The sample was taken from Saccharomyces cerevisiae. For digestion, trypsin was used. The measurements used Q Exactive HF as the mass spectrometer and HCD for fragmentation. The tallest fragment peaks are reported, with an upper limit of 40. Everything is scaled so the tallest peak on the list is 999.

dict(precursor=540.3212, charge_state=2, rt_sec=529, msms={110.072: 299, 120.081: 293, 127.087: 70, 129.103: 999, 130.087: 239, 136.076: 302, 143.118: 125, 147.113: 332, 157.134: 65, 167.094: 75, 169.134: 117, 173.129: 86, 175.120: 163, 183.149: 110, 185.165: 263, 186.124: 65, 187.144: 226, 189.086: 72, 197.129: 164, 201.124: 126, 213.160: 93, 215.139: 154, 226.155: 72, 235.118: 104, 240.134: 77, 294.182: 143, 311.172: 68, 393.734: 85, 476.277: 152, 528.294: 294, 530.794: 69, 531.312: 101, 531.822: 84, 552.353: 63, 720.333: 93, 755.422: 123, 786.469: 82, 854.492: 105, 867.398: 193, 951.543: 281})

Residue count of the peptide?
Residue count: 9.

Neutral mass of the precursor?
1078.628 Da, from (m/z − 1.00728) × 2.

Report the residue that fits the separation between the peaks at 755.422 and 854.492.
The distance between the peaks is 99.070, which fits the residue mass of valine (V), 99.068.

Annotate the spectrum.
147.113 -> y1 +K, 294.182 -> y2 +F, 528.294 -> y4 +PH, 755.422 -> y6 +NI, 854.492 -> y7 +V, 951.543 -> y8 +P, 476.277 -> y8++, 226.155 -> b2 +KP, 552.353 -> b5 +VNI, 786.469 -> b7 +PH, 393.734 -> b7++, 129.103 -> y1-H2O, 130.087 -> y1-NH3, 531.312 -> parent-H2O++, 169.134 -> int. PV-CO, 197.129 -> int. PV, 235.118 -> int. PH, 311.172 -> int. PVN, 110.072 -> imm H, 120.081 -> imm F

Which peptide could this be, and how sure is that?
* KPVNIPHFK | 0.99

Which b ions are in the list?
b2, b5 and b7.

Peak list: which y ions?
y1, y2, y4, y6, y7 and y8.

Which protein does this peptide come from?
Zinc finger chaperone ZPR1 (ZPR1, P53303), residues 307 to 315.

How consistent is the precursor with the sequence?
The calculated m/z is 540.3217, so the error is -0.8 ppm.